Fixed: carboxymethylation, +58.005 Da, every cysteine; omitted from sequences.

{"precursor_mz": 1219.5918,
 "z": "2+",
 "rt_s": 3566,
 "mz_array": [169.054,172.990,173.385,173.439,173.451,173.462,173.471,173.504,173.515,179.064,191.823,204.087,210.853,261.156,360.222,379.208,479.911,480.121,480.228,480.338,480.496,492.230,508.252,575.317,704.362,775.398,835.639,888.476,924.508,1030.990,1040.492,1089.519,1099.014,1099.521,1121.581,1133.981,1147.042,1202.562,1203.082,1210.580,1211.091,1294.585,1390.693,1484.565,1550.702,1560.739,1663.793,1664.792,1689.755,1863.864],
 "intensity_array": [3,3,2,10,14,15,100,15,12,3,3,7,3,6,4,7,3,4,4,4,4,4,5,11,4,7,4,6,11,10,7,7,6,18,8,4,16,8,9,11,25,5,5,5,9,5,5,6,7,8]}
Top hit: LQHELEEAEERADIAESQVNK
ID confidence: highly likely, 90%
Mods: none | Chemical formula: C101H164N30O40 | Mass error: -1.3 ppm | Explained intensity: 29% | Observed mass: 2437.169 Da
Peak labels:
  1211.091 parent-NH3++
  575.317 y5
  1210.580 parent-H2O++
  1030.990 b18-H2O++
  1550.702 b13
  1863.864 b16
  1089.519 b19++
  379.208 b3
  775.398 y7
  1099.014 y19++
  888.476 y8
  261.156 y2
  1664.792 b14 isotope
  1663.793 b14
  508.252 b4
  704.362 y6
  360.222 y3

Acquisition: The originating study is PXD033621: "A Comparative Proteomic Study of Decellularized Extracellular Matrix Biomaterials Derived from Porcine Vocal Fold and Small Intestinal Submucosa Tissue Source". Sample origin: Sus scrofa. Sample details: material: vocal fold; treatment: native (not decellularized). Peptides were generated by digestion with trypsin. Measurements were performed with Orbitrap Fusion as the instrument.